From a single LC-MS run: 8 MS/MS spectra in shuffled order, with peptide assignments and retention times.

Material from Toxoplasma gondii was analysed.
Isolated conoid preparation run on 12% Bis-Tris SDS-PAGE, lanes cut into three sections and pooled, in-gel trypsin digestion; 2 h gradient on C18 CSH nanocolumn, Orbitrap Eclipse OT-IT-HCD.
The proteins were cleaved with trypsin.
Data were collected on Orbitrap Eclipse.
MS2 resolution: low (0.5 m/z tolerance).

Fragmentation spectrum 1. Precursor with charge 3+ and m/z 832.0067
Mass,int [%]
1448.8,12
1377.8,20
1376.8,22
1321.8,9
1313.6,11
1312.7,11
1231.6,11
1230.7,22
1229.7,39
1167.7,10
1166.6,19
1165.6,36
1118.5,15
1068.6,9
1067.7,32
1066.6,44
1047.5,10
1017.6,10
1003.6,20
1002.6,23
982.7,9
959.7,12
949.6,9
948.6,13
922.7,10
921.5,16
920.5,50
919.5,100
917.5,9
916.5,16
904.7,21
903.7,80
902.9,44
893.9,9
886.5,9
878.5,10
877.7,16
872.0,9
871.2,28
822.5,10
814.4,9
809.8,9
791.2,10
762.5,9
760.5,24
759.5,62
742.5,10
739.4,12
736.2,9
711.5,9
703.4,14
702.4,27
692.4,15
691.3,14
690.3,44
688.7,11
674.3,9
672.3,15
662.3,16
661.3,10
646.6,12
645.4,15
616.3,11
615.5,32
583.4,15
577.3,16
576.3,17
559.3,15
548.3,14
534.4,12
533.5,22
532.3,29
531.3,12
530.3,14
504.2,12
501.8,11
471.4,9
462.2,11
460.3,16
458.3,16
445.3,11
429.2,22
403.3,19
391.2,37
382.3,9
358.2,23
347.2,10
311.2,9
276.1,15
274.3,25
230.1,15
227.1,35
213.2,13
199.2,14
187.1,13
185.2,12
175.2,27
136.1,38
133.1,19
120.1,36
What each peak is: y1 +R 175.2 | y2 +V 274.3 | y3 +E 403.3 | y4 +E 532.3 | y5 +L 645.4 | y6 +G 702.4 | y7 +G 759.5 | y8 +C(+57.02) 919.5 | y8++ 460.3 | y9 +M(+15.99) 1066.6 | y10 +Y 1229.7 | y10++ 615.5 | y11 +F 1376.8 | y15++ 902.9 | y16++ +L 959.7 | b2 +GE 187.1 | b3 +C(+57.02) 347.2 | b4 +D 462.2 | b6 +DL 690.3 | b9 +PEM 1047.5 | b10 +A 1118.5 | y7-NH3 742.5 | b6-H2O 672.3 | a6 662.3 | b8 or b16-H2O++ 916.5 | immonium F 120.1 | immonium Y 136.1 | b6 isotope 691.3 | y6 isotope 703.4 | y7 isotope 760.5 | y8 isotope 920.5 | y9 isotope 1067.7 | y10 isotope 1230.7 | y11 isotope 1377.8
Shortlist:
1. GEC(+57.02)DDLPEMAFYM(+15.99)C(+57.02)GGLEEVR (prob. 99%)
Retention time: 86.1 min

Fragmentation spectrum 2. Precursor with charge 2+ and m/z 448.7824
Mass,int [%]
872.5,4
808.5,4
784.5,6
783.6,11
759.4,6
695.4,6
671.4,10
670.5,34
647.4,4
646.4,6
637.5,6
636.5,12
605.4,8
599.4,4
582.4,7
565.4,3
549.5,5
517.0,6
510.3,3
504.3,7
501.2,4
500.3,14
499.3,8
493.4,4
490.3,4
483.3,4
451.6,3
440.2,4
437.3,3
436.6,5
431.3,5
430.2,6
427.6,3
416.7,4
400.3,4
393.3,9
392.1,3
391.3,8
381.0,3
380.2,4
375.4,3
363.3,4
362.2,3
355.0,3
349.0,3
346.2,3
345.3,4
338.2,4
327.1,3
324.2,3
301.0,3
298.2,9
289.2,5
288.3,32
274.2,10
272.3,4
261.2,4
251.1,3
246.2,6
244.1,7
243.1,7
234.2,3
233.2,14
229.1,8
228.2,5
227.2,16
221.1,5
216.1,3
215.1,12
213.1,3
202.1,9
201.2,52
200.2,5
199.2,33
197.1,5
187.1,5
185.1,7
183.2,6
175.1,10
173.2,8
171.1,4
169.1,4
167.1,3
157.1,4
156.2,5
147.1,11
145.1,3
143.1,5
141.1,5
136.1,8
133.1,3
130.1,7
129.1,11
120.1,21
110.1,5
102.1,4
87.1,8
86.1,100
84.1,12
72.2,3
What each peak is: y1 +R 175.1 | y2 +I 288.3 | y4 +PD 500.3 | y5 +V 599.4 | y6 +A 670.5 | y7 +I 783.6 | b2 +II 227.2 | b3 +A 298.2 | y4-NH3 483.3 | a2 199.2 | immonium V 72.2 | y4 isotope 501.2 | y6 isotope 671.4 | y7 isotope 784.5
Shortlist:
1. IIAVPDIR (prob. 98%)
Retention time: 55.2 min

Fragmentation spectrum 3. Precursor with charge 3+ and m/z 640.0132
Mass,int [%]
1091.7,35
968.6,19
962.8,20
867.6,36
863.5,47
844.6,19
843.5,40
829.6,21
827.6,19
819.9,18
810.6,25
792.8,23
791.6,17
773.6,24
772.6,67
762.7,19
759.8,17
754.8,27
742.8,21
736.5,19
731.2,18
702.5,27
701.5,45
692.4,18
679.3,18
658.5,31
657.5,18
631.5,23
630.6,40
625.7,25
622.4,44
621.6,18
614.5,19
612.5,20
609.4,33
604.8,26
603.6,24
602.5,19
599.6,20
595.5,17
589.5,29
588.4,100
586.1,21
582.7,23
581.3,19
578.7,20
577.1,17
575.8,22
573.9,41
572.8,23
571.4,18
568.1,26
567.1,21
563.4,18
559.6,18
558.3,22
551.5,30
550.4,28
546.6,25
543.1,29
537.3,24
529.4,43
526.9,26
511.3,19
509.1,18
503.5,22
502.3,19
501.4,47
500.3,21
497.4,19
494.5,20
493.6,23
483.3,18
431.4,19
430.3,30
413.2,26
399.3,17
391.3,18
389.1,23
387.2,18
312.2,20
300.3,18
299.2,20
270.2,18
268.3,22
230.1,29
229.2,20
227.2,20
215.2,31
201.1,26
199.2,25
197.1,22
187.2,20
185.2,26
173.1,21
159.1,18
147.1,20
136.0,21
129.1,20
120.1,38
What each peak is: y4 430.3 | y5 +A 501.4 | y6 +S 588.4 | y7 +L 701.5 | y8 +A 772.6 | y9 +A 843.5 | b2 +LT 215.2 | b4 +AL 399.3 | b5 +T 500.3 | b13++ 573.9 | b14++ +A 609.4 | y2-NH3 229.2 | b3-H2O 268.3 | b12-H2O++ 529.4 | b20-H2O++ 863.5 | a2 187.2 | y5 isotope 502.3 | y6 isotope 589.5 | y8 isotope 773.6 | y9 isotope 844.6
Shortlist:
1. LTALTDGSGSTAAALSAALAR (prob. 99%)
Retention time: 79.4 min

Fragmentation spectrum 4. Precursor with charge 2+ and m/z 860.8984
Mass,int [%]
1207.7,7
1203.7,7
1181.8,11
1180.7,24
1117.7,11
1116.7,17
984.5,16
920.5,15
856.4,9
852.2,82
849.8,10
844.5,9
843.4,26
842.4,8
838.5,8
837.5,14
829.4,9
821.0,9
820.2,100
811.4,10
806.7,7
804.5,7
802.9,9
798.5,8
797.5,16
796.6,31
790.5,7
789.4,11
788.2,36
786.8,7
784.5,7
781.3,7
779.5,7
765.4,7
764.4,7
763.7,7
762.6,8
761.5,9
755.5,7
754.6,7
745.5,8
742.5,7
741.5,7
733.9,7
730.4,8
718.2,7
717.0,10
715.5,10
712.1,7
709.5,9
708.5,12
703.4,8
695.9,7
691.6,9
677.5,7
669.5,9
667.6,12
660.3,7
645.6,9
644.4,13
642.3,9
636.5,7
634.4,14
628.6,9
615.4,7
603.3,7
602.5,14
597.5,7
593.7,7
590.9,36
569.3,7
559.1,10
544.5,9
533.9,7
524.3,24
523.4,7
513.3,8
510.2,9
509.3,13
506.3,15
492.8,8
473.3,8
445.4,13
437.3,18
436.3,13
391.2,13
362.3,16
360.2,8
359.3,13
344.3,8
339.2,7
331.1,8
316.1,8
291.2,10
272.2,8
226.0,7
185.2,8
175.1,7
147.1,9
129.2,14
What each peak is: y1 +K 147.1 | y3 +GS 291.2 | y4 +A 362.3 | y5 +M(+15.99) 509.3 | y7 +AQ 708.5 | y8 +E 837.5 | y9 +M(+15.99) 984.5 | y9++ 492.8 | y11 +PV 1180.7 | y11++ 590.9 | y12++ +S 634.4 | b3 +QPL 339.2 | y1-H2O 129.2 | y4-H2O 344.3 | y15-H2O++ 788.2 | b4-H2O 436.3 | b4-NH3 437.3 | b5-H2O 523.4 | b5-NH3 524.3 | a5 513.3 | p-H2O++ 852.2 | y8 isotope 838.5 | y11 isotope 1181.8
Shortlist:
1. QPLDSPVM(+15.99)EAQM(+15.99)AGSK (prob. 99%)
Retention time: 36.5 min

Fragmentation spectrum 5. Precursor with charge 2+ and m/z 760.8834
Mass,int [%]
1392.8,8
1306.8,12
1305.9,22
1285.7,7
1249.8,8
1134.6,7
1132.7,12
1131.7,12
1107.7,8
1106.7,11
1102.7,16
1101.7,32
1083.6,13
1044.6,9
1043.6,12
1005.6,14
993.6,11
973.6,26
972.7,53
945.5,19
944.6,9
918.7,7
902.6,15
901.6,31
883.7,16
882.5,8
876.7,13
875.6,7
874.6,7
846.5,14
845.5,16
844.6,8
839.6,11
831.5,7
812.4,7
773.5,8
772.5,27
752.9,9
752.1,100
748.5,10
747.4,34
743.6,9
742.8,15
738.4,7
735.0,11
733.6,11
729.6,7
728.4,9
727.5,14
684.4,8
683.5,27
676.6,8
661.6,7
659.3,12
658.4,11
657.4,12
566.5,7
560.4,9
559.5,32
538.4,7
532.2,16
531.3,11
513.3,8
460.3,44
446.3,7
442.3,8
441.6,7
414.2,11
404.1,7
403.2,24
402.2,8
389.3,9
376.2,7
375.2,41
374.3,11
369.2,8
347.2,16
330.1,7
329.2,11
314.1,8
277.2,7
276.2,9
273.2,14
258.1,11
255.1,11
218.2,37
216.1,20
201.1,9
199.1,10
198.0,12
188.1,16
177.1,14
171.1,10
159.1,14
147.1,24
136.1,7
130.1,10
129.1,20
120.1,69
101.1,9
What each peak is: y1 +K 147.1 | y2 +A 218.2 | y3 +E 347.2 | y4 +L 460.3 | y5 +V 559.5 | y7 +NV 772.5 | y8 +E 901.6 | y9 +A 972.7 | y10 +E 1101.7 | y12 +GF 1305.9 | y13 +S 1392.8 | b2 +QS 216.1 | b3 +G 273.2 | y1-H2O 129.1 | y3-H2O 329.2 | y10-H2O 1083.6 | b3-H2O 255.1 | b4-H2O 402.2 | b4-NH3 403.2 | b5-H2O 531.3 | b5-NH3 532.2 | b9-H2O 944.6 | b9-NH3 945.5 | b10-H2O 1043.6 | b12-H2O 1285.7 | a1 101.1 | a2 188.1 | y4-H2O or y8-H2O++ 442.3 | p-H2O++ 752.1 | immonium F 120.1 | b4-NH3 isotope 404.1 | y5 isotope 560.4 | y7 isotope 773.5 | y8 isotope 902.6 | y9 isotope 973.6 | b10-H2O isotope 1044.6 | y10 isotope 1102.7 | y12 isotope 1306.8
Shortlist:
1. QSGFEAENVVLEAK (prob. 99%)
Retention time: 58.8 min

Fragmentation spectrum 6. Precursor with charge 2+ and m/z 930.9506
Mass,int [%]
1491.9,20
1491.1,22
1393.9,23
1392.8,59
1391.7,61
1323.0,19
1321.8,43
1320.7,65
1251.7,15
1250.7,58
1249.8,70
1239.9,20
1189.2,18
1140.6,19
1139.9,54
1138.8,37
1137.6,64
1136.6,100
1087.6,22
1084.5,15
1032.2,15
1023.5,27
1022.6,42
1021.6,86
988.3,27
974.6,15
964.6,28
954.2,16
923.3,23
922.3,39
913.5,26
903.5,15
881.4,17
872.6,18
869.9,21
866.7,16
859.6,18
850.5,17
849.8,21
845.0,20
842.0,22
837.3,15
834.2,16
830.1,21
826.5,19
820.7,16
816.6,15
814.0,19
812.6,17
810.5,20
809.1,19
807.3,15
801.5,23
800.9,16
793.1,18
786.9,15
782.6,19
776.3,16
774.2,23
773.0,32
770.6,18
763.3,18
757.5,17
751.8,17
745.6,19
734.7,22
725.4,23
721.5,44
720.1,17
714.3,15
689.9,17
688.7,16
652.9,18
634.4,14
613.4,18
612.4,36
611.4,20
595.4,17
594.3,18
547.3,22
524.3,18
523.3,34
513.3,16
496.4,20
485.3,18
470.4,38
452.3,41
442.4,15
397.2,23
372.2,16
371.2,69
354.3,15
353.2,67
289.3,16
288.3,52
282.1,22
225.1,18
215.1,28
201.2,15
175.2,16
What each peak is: y1 +R 175.2 | y2 +L 288.3 | y5 +SGD 547.3 | y6 +S 634.4 | y7 +S 721.5 | y8 +E 850.5 | y10 +GG 964.6 | y11 +G 1021.6 | y12 +D 1136.6 | y13 +I 1249.8 | y14 +A 1320.7 | y15 +A 1391.7 | y18++ +LQV 866.7 | b3 +ELQ 371.2 | b4 +V 470.4 | b6 +AA 612.4 | b2-H2O 225.1 | b3-H2O 353.2 | b4-H2O 452.3 | b6-H2O 594.3 | a8 812.6 | a4 or y4-H2O 442.4 | p-H2O++ 922.3 | b3 isotope 372.2 | b6 isotope 613.4 | y11 isotope 1022.6 | y12 isotope 1137.6 | y13 isotope 1250.7 | y14 isotope 1321.8 | y15 isotope 1392.8
Shortlist:
1. ELQVAAIDGGGESSSGDLR (prob. 99%)
Retention time: 56.3 min

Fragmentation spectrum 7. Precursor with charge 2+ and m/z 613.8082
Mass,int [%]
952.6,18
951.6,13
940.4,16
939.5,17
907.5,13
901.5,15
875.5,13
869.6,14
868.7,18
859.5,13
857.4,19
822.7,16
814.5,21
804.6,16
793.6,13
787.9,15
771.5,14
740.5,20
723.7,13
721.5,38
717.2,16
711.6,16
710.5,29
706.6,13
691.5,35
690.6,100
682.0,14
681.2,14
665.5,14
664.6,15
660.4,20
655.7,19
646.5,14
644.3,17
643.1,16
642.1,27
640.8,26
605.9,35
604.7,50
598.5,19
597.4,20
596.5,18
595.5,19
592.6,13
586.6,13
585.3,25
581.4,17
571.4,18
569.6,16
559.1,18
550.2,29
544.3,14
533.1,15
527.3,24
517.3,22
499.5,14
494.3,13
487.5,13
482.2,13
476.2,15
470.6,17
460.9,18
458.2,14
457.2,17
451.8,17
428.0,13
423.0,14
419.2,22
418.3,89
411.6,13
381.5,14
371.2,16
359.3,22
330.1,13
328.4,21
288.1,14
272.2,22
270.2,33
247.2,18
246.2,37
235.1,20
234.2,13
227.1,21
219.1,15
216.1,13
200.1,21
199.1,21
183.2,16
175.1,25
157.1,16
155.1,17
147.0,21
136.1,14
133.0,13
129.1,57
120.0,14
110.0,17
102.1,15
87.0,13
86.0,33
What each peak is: y2 +SK 234.2 | y4 +PS 418.3 | y5 +V 517.3 | y7 +GF 721.5 | y9 +AM(+15.99) 939.5 | b3 +STV 288.1 | b4 +A 359.3 | b7 +M(+15.99)GF 710.5 | y1-H2O 129.1 | b3-H2O 270.2 | p-H2O++ 604.7 | y4 isotope 419.2 | b7 isotope 711.6
Shortlist:
1. STVAM(+15.99)GFVPSSK (prob. 99%)
Retention time: 31.9 min

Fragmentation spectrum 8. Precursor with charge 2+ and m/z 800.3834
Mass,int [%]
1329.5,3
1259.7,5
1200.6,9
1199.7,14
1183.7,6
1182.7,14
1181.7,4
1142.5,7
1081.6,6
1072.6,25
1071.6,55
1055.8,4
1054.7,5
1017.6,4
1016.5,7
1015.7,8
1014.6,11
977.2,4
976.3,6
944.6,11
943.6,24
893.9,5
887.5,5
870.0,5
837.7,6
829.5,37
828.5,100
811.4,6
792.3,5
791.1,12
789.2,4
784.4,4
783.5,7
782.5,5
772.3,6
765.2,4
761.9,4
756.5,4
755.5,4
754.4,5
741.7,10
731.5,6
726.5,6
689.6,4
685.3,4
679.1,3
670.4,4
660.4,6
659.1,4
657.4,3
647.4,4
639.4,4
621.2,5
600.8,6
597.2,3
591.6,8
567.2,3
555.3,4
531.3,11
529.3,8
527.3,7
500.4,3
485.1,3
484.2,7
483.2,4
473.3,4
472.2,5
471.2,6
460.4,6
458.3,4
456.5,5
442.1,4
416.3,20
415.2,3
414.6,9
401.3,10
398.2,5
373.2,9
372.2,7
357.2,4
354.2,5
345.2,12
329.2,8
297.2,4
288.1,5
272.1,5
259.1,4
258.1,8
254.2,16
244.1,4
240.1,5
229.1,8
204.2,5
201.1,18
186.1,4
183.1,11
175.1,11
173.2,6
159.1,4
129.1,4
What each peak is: y1 +R 175.1 | y3 +VA 345.2 | y4 +D 460.4 | y5 +A 531.3 | y6 +E 660.4 | y7 +A 731.5 | y8 +P 828.5 | y9 +D 943.6 | y10 +A 1014.6 | y11 +G 1071.6 | y12 +Q 1199.7 | b2 +LS 201.1 | b3 +A 272.1 | b4 +E 401.3 | b5 +Q 529.3 | b7 +GA 657.4 | y8-NH3 811.4 | y12-H2O++ 591.6 | b2-H2O 183.1 | b3-H2O 254.2 | b7-H2O 639.4 | b8-H2O 754.4 | a2 173.2 | a4 373.2 | y8 isotope 829.5 | y9 isotope 944.6 | y10 isotope 1015.7 | y11 isotope 1072.6 | y12 isotope 1200.6
Shortlist:
1. LSAEQGADPAEADVAR (prob. 99%)
Retention time: 33.6 min